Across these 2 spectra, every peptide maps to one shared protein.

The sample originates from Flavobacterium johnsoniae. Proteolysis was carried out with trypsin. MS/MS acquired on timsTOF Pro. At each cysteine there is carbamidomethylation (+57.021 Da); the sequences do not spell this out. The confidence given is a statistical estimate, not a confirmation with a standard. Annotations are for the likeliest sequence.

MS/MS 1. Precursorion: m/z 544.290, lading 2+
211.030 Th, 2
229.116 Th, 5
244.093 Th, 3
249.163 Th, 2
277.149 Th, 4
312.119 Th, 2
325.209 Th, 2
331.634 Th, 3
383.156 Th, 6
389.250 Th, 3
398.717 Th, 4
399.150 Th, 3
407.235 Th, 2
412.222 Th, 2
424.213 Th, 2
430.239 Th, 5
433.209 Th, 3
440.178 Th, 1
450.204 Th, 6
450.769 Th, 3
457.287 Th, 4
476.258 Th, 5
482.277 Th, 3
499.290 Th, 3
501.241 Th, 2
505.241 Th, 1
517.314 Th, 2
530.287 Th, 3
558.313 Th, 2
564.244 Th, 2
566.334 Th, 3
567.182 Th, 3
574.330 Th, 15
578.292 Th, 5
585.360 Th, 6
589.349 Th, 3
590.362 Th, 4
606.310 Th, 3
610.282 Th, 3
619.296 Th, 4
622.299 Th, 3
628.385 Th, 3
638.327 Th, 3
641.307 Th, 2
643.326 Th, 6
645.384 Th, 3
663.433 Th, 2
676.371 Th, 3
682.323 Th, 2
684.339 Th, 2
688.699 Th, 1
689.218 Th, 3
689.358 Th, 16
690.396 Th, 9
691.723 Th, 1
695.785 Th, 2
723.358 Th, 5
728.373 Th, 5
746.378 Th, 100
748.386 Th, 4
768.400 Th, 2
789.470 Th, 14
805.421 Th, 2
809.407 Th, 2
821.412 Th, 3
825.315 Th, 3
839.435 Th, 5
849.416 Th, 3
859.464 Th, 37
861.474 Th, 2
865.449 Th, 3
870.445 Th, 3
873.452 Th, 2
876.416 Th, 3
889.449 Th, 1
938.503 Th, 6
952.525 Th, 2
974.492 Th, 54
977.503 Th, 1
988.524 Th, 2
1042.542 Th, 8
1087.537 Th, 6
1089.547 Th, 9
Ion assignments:
389.250  y3
517.314  y4
574.330  y5
689.358  y6
746.378  y7
859.464  y8
430.239  y8++
974.492  y9
229.116  b2
728.373  y7-H2O
Assignment: IDIGDGQTIR, 99%

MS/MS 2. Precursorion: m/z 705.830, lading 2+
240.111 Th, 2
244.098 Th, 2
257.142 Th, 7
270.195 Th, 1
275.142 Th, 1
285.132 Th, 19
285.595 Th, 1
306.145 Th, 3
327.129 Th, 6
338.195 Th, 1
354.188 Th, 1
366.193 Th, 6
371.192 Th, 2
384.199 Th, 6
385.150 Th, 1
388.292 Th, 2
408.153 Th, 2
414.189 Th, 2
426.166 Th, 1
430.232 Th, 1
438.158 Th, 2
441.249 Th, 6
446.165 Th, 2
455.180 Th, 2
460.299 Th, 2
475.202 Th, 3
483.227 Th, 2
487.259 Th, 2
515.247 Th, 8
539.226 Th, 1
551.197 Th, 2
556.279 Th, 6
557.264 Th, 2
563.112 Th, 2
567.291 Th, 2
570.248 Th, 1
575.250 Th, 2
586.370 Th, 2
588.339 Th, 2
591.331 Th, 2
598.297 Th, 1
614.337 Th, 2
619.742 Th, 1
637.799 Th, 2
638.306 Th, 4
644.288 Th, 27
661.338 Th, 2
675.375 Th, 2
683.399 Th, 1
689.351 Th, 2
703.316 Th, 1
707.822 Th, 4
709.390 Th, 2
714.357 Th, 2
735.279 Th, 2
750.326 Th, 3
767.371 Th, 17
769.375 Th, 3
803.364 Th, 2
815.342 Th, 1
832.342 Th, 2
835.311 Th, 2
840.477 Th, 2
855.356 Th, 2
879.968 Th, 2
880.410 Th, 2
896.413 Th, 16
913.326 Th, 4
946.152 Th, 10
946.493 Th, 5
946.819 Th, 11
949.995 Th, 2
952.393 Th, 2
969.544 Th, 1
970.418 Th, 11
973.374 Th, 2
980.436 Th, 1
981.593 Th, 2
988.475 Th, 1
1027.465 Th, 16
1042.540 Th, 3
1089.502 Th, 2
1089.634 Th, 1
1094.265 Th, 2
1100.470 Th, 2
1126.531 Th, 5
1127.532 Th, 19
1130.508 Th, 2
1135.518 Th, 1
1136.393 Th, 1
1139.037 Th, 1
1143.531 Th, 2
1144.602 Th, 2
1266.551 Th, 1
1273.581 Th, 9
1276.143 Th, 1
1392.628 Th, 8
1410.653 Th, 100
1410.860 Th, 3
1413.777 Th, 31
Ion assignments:
441.249  y3
556.279  y4
767.371  y6
896.413  y7
1027.465  y8
1126.531  y9
1273.581  y10
285.132  b2
384.199  b3
515.247  b4
644.288  b5
970.418  b8
366.193  b3-H2O
952.393  b8-H2O
1100.470  b9-NH3
257.142  a2
1410.653  precursor
327.129  int PND
Assignment: HFVMEPNDFFK, 99%

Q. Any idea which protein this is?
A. 2-succinyl-5-enolpyruvyl-6-hydroxy-3-cyclohexene-1-carboxylate synthase (menD, A5FG67).

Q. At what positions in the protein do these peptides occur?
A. IDIGDGQTIR (110-119), HFVMEPNDFFK (319-329).

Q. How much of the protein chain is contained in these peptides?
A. 4%, that is 21 of 554 residues.